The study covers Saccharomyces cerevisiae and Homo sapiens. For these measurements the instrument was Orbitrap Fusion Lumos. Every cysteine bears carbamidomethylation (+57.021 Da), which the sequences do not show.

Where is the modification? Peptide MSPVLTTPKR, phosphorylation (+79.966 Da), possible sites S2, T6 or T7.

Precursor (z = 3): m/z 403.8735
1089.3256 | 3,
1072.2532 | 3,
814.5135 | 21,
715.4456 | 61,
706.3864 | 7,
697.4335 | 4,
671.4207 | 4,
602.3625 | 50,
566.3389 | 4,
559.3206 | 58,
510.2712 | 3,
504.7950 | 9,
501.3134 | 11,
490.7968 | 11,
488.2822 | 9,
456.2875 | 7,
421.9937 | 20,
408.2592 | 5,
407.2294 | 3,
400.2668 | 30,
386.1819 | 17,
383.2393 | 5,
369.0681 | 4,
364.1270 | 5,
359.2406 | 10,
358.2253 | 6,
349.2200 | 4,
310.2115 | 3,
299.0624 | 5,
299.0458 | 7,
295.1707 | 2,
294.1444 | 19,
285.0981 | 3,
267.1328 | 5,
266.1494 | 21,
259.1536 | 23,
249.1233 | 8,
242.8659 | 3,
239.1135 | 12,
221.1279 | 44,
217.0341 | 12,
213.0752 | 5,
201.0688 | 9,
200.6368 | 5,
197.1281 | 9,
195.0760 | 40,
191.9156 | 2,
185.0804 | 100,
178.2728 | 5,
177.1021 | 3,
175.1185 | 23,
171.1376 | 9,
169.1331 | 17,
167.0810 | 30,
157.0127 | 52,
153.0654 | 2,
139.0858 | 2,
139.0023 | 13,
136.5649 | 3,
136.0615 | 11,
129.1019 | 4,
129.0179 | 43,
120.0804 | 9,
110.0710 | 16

Compatible with y5 at 602.3625, y6 at 715.4456 and y7 at 814.5135: S2. Not compatible: T6. It is S2, and not T7, that fits y5 at 602.3625, y6 at 715.4456 and y7 at 814.5135. The modification resides on S2; written in full, MS(ph)PVLTTPKR.

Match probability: 0.99
Peak labels:
175.1185	y1
200.6368	y3++
201.0688	b2-H3PO4
299.0458	b2
310.2115	internal PVL
349.2200	y6-H2O++
358.2253	y6++
364.1270	internal S(ph)PV
383.2393	y3-NH3
400.2668	y3
456.2875	y8++
490.7968	y9-H3PO4++
501.3134	y4
510.2712	b5-H3PO4
602.3625	y5
697.4335	y6-H2O
715.4456	y6
814.5135	y7